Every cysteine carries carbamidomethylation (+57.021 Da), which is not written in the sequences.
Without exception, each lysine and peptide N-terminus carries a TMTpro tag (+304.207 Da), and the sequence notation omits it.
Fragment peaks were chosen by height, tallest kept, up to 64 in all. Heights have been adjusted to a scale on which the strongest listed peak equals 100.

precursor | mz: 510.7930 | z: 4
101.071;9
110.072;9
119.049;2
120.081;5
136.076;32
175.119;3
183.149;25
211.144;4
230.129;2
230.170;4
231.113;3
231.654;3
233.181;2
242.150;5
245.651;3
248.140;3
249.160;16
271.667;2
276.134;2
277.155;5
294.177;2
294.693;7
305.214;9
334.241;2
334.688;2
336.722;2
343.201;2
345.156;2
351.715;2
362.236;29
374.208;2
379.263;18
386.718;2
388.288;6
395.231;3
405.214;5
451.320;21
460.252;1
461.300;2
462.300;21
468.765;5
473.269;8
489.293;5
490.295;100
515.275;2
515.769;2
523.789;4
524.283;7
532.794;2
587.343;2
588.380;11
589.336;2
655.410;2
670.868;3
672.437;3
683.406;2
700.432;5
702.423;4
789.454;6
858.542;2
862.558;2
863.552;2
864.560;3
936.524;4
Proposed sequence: GQPIYIQFSNHK
Chance of being right: 0.99
Lower-ranked matches: none close
Modified residues: only the fixed ones; Explained intensity: 83%; Bond coverage: 11 of 11; Protein match: Polypyrimidine tract-binding protein 1 (PTBP1, P26599); Position in protein: 123-134
Peak identities:
101.071 → imm. Q
110.072 → imm. H
120.081 → imm. F
136.076 → imm. Y
183.149 → int PI-CO
211.144 → int PI
242.150 → int IQ
248.140 → int QF-CO
249.160 → int IY-CO
276.134 → int QF
277.155 → int IY
294.693 → y2^2
305.214 → intact tag
334.241 → a1
343.201 → y3-NH3^2
351.715 → y3^2
362.236 → b1
374.208 → int PIY
386.718 → y4-NH3^2
395.231 → y4^2
405.214 → int YIQ
451.320 → y1
460.252 → y5-NH3^2
462.300 → a2
468.765 → y5^2
473.269 → b2-NH3
490.295 → b2
523.789 → y6-H2O^2
524.283 → y6-NH3^2
532.794 → y6^2
587.343 → b3
588.380 → y2
589.336 → y7^2
670.868 → y8^2
672.437 → a4
683.406 → b4-NH3
700.432 → b4
702.423 → y3
789.454 → y4
936.524 → y5

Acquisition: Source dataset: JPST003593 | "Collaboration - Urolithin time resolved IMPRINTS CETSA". Source species: Homo sapiens. Time-resolved IMPRINTS-CETSA was used to profile changes in protein thermal stability and abundance in HEK293 cells treated with urolithin. Cells from three biological replicates treated with DMSO or urolithin for 30 min, 2 h, 6 h and 12 h were heated and multiplexed with TMT16 labels, and each multiplex was fractionated before LC-MS. Recorded for this sample: strain: HEK293; material: cells; fraction: 18. Proteins were proteolysed with trypsin. Fragmentation: HCD; instrument: Q Exactive.